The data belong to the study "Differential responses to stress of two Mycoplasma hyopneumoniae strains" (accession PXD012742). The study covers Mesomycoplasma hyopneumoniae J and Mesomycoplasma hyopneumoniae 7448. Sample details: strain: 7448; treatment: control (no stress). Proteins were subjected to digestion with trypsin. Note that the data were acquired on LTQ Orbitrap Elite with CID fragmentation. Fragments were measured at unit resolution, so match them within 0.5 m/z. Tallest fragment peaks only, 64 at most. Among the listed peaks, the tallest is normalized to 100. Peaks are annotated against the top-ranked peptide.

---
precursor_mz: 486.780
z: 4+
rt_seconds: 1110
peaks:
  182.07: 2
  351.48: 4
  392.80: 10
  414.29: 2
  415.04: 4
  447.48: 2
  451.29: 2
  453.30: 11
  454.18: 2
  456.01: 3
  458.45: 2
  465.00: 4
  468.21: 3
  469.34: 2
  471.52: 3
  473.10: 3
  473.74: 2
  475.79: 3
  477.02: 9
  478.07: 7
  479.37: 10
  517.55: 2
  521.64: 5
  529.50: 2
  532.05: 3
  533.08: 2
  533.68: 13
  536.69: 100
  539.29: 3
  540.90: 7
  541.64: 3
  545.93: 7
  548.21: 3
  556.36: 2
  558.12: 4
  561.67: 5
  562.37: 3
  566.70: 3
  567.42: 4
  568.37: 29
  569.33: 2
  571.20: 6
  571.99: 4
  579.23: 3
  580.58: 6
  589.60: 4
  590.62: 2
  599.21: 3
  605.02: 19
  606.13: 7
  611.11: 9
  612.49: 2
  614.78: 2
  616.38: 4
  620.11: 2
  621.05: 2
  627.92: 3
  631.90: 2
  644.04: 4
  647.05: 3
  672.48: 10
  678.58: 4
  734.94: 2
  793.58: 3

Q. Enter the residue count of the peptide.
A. It contains 18 residues.

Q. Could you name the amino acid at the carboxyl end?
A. Residue: lysine (K).

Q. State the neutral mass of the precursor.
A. In daltons, 1943.091, from (m/z − 1.00728) × 4.

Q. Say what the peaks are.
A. 616.38 = y6, 392.80 = y8 2+, 568.37 = y16 3+, 611.11 = y17 3+, 672.48 = b6-H2O, 533.68 = y15-H2O 3+ or y15-NH3 3+

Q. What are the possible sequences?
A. IQSFLTINKDPAGGNKIK (confidence 99%)

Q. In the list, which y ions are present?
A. y6, y8, y16 and y17.

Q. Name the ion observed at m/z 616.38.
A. The annotation at m/z 616.38 is y6, which stands for the last 6 residues (GGNKIK), charge 1+.

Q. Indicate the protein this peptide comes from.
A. 46 kDa surface antigen (p46, P0C0J8, Mesomycoplasma hyopneumoniae), residues 260 to 277.

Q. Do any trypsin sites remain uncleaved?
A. Total missed: 2 (after K9 and K16).